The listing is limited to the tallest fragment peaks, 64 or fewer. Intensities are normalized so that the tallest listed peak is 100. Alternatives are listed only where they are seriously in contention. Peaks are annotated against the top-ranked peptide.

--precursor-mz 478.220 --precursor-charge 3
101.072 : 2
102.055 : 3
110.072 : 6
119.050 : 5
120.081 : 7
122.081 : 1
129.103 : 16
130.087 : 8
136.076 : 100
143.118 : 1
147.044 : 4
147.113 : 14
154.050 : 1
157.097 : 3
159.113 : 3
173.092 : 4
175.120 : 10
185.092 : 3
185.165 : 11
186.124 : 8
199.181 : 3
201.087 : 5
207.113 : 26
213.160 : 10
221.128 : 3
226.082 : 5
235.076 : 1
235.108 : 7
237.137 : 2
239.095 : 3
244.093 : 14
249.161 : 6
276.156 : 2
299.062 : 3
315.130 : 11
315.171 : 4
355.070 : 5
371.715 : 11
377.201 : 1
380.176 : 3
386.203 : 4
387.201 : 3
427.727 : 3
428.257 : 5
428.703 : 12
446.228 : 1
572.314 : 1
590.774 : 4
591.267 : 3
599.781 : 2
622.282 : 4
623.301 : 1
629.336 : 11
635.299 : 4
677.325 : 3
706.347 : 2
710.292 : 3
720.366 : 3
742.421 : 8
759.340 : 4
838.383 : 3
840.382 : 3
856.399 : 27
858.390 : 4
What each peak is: 147.113 [y1 +K], 276.156 [y2 +E], 377.201 [y3 +T], 622.282 [y5 +NM], 759.340 [y6 +H], 380.176 [y6++], 856.399 [y7 +P], 428.703 [y7++], 599.781 [y10++ +ENV], 635.299 [y11++ +A], 235.108 [b2 +YA], 129.103 [y1-H2O], 130.087 [y1-NH3], 838.383 [y7-H2O], 590.774 [y10-H2O++], 591.267 [y10-NH3++], 207.113 [a2], 173.092 [internal AE-CO], 201.087 [internal AE], 226.082 [internal EN-H2O], 244.093 [internal EN], 315.130 [internal AEN], 710.292 [internal PHNMTE], 102.055 [immonium E], 110.072 [immonium H], 136.076 [immonium Y]
Putative IDs:
* YAENVPHNMTEK, probability 90%
Mods: none
Calculated monoisotopic mass: 1431.6453 Da
Bonds covered: 8 of 11
Measured neutral mass: 1431.638 Da

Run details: The sample was taken from Homo sapiens. Erythroid cells differentiated in vitro from cord blood; protein digestion and label-free LC-MS/MS on a Q Exactive. The sample: material: cord blood-derived erythroid cells; method: label-free, Q Exactive. Peptides were generated by digestion with trypsin. Acquired with HCD fragmentation.